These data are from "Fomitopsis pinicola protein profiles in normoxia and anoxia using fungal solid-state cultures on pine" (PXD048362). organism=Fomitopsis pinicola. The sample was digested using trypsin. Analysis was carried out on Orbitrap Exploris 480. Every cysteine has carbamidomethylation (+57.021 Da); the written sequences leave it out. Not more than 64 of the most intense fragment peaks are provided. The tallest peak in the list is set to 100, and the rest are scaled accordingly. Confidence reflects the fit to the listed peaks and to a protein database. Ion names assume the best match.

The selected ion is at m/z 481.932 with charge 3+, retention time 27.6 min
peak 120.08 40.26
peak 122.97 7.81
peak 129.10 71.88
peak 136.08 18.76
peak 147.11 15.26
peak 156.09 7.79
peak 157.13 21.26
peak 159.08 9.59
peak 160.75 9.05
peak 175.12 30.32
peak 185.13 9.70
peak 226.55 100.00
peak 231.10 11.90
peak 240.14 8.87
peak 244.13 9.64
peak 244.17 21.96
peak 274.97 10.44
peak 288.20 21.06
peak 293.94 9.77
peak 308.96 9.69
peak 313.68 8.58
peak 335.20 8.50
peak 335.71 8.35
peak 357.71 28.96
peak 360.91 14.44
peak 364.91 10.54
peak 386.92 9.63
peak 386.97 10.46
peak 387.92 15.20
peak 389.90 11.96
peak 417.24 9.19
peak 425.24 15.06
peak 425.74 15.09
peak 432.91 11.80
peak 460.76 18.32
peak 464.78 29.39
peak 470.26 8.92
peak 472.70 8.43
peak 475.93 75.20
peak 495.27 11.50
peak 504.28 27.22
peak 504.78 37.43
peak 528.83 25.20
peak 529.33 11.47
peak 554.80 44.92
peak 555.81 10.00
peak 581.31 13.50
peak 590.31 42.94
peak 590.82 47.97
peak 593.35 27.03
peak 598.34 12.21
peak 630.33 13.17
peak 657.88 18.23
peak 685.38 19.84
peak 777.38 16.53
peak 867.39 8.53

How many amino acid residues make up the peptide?
11 amino acid residues.

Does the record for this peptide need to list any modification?
None.

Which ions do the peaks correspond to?
175.12 = y1, 288.20 = y2, 417.24 = y3, 464.78 = y7++, 528.83 = y8++, 593.35 = y9++, 657.88 = y10++, 231.10 = a2, 475.93 = precursor-H2O+++

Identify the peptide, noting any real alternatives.
EEEKLREIELR
Assignment confidence: 99%

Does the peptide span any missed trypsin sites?
The peptide has 2, after K4 and R6.